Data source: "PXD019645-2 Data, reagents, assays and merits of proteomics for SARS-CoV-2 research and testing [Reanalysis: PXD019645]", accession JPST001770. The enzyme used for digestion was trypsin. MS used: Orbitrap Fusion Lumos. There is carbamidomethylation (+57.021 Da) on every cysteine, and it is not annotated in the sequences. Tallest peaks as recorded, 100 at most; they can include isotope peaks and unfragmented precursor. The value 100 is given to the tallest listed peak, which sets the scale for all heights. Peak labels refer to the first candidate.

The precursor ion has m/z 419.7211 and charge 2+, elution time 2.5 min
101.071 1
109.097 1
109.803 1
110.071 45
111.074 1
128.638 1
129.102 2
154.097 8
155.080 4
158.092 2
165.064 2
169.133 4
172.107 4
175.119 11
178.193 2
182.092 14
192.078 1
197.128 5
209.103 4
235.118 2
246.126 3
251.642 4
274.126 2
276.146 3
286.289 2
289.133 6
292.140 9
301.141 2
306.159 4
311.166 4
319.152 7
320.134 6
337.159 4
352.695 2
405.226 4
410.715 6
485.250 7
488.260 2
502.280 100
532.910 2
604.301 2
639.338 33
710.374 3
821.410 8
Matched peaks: a1 at 101.071 | H immonium at 110.071 | H immonium 13C at 111.074 | y1-NH3 at 158.092 | int(PV-CO) at 169.133 | a2 at 172.107 | y1 at 175.119 | b2-H2O at 182.092 | int(PV) at 197.128 | int(AH) at 209.103 | int(HP) at 235.118 | y4^2+ at 251.642 | y2-NH3 at 289.133 | y2 at 306.159 | b3-H2O at 319.152 | b3-NH3 at 320.134 | b3 at 337.159 | y3 at 405.226 | precursor-H2O^2+ at 410.715 | y4-NH3 at 485.250 | y4 at 502.280 | y5 at 639.338 | y6 at 710.374
Suggested sequence: QAHPVMR - firm
Theoretical neutral mass: 837.4279 Da
Intensity explained: 82%
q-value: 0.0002
Stretches of unproven order: none